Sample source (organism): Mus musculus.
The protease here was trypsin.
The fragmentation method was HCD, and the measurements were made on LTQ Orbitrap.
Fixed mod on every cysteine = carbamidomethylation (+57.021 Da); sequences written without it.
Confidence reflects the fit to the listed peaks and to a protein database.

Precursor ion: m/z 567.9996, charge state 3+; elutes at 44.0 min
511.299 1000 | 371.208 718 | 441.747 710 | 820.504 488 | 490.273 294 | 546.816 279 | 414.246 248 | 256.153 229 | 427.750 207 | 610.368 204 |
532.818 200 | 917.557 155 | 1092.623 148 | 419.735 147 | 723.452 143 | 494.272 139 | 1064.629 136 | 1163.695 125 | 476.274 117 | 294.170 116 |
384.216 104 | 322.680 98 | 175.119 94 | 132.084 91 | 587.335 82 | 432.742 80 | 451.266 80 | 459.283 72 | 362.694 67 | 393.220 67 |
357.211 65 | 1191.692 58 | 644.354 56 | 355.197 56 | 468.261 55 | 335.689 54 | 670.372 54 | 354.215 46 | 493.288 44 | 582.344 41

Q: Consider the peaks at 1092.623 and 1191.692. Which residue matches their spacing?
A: The difference is 99.069, which corresponds to valine (V), residue mass 99.068.

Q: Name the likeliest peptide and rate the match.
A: (me2)-MRK(me2)DTPPPLVPPAAR - probable, 90%

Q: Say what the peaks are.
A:
m/z 132.08: a1
m/z 175.12: y1
m/z 256.15: y5²⁺
m/z 294.17: b4²⁺
m/z 335.69: b5-H2O²⁺
m/z 384.22: b6-H2O²⁺
m/z 393.22: b6²⁺
m/z 414.25: y4
m/z 432.74: b7-H2O²⁺
m/z 441.75: b7²⁺
m/z 459.28: y9²⁺
m/z 490.27: b8²⁺
m/z 494.27: y5-NH3
m/z 511.30: y5
m/z 546.82: b9²⁺
m/z 587.34: b4
m/z 610.37: y6
m/z 670.37: b5-H2O
m/z 723.45: y7
m/z 820.50: y8
m/z 917.56: y9
m/z 1064.63: a9
m/z 1092.62: b9
m/z 1163.70: a10
m/z 1191.69: b10

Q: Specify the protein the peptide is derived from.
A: Methylosome protein WDR77 (Wdr77, Q99J09), residues 1 to 15.